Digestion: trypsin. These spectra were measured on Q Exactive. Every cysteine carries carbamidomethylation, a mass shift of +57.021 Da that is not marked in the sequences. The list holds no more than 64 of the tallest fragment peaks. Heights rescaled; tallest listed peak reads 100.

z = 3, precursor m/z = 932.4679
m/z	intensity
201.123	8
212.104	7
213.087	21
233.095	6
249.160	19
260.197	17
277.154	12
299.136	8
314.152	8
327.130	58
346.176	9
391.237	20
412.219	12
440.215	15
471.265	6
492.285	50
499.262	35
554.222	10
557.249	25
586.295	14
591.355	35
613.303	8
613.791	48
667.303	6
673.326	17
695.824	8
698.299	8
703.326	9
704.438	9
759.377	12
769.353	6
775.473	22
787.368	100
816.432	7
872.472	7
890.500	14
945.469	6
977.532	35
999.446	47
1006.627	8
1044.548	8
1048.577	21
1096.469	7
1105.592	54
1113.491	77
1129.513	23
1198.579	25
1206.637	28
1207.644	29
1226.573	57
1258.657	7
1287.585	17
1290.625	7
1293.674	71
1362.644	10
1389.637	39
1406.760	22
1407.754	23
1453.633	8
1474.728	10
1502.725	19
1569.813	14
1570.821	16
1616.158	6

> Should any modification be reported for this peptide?
No.

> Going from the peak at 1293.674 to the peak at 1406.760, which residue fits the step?
Taking the difference yields 113.086, in agreement with leucine or isoleucine (L/I), residue mass 113.084.

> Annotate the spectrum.
260.197: y2 +LK; 391.237: y3 +M; 492.285: y4 +T; 591.355: y5 +V; 704.438: y6 +I; 775.473: y7 +A; 890.500: y8 +D; 977.532: y9 +S; 1048.577: y10 +A; 1105.592: y11 +G; 1206.637: y12 +T; 1293.674: y13 +S; 1406.760: y14 +L; 1569.813: y15 +Y; 499.262: b5; 586.295: b6 +S; 673.326: b7 +S; 787.368: b8 +N; 999.446: b10 +PD; 1113.491: b11 +N; 557.249: b11^2+; 1226.573: b12 +I; 613.791: b12^2+; 1389.637: b13 +Y; 1502.725: b14 +L; 769.353: b8-H2O; 1096.469: b11-NH3; 471.265: a5; 759.377: a8; 1198.579: a12; 1474.728: a14; 201.123: internal IS; 212.104: internal NP; 213.087: internal PD; 233.095: internal TM; 249.160: internal IY-CO; 277.154: internal IY; 299.136: internal SNP; 327.130: internal NPD; 346.176: internal TML; 440.215: internal PDNI; 1207.644: y12 iso1; 1407.754: y14 iso1; 1570.821: y15 iso1

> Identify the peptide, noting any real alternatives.
#1 RDGGISSNPDNIYLSTGASDAIVTMLK, probability 99%

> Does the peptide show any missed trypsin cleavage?
The enzyme failed to cut after R1, giving a count of 1.